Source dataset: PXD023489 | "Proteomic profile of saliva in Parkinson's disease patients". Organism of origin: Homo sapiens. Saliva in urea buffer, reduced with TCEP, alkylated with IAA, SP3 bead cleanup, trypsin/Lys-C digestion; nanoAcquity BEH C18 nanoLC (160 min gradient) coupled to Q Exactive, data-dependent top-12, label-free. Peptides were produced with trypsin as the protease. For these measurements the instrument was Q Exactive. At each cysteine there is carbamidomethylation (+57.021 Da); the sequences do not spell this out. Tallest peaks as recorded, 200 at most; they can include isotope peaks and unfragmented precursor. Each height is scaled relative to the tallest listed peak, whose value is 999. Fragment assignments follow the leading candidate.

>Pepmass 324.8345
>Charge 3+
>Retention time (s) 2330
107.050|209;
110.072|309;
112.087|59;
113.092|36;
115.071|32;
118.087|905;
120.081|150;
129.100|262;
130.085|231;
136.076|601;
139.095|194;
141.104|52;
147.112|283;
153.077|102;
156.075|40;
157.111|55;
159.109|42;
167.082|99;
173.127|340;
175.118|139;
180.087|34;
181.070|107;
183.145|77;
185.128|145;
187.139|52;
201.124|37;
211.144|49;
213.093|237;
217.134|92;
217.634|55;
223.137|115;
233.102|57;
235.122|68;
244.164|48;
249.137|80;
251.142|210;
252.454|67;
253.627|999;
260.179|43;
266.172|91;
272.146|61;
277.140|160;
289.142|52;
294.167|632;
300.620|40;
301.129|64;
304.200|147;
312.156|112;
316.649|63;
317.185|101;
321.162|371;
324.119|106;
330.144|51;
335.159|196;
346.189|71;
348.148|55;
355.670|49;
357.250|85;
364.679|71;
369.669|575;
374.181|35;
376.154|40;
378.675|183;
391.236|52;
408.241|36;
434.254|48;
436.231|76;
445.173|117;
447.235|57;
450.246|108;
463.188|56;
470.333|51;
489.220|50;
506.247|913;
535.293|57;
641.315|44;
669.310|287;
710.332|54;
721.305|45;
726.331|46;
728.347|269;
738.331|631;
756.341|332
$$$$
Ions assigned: 118.087 (y1 +V), 294.167 (b2 +RH), 506.247 (b4 +PD), 253.627 (b4++), 669.310 (b5 +Y), 335.159 (b5++), 756.341 (b6 +S), 378.675 (b6++), 277.140 (b2-NH3), 489.220 (b4-NH3), 738.331 (b6-H2O), 369.669 (b6-H2O++), 266.172 (a2), 641.315 (a5), 728.347 (a6), 110.072 (imm H), 112.087 (imm R-NH3), 136.076 (imm Y)
Proposed peptides:
- RHPDYSVV (fairly high)
Chemical formula: C43H65N13O13; Precursor error: -0.8 ppm; Backbone bonds with an ion: 5 of 7; Taxon: Homo sapiens; Precursor neutral mass: 971.482 Da